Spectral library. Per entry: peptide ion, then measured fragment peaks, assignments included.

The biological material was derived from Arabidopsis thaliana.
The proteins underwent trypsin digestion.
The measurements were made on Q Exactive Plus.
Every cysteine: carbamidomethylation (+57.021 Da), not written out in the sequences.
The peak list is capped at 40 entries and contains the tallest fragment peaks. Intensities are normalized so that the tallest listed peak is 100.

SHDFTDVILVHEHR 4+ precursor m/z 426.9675
```
498.338	100
578.278	97 y4+
129.103	86
225.096	82 b2+
185.165	81 internal-VI-CO
175.119	81 y1+
369.731	80
289.641	79 y4++
120.080	78 F immonium
340.123	73 b3+
703.261	64 b6+
110.071	62 H immonium
677.342	61 y5+
172.071	59
183.150	55
312.175	54 y2+
243.108	52
211.144	50
199.180	49 internal-IL-CO
395.721	45 y6++
452.257	44 y7++
385.256	42
441.224	41 y3+
528.318	40
227.174	38 internal-IL
187.108	38
738.446	37
339.174	36 y5++
133.061	36
311.172	36
611.428	35
790.430	34 y6+
487.194	33 b4+
213.160	31 internal-VI
147.112	30
641.399	30
209.126	25
136.076	24
682.452	23
271.624	22
```
ID confidence: 99%

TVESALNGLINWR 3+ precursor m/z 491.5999
```
173.126	100 a2+
120.080	89
588.323	80 y4+
475.236	49 y3+
201.121	44 b2+
129.102	33
175.118	32 y1+
136.075	24
758.421	18 y6+
837.427	17
110.070	13
701.404	13 y5+
228.134	12 internal-LN
101.070	12
147.111	12
171.147	11
733.381	11
361.193	11 y2+
159.091	10 W immonium
836.416	10
143.117	10
872.465	10 y7+
130.065	10
285.157	6
470.216	6 b5-H2O+
205.097	6
102.055	6 E immonium
300.153	6
415.180	6
294.176	6
646.276	5
772.461	5
452.209	5
199.179	5
458.215	5 y3-NH3+
855.435	5 y7-NH3+
270.108	5 internal-ESA-H2O
288.116	5 internal-ESA
183.111	5 b2-H2O+
485.269	5
```
ID confidence: 99%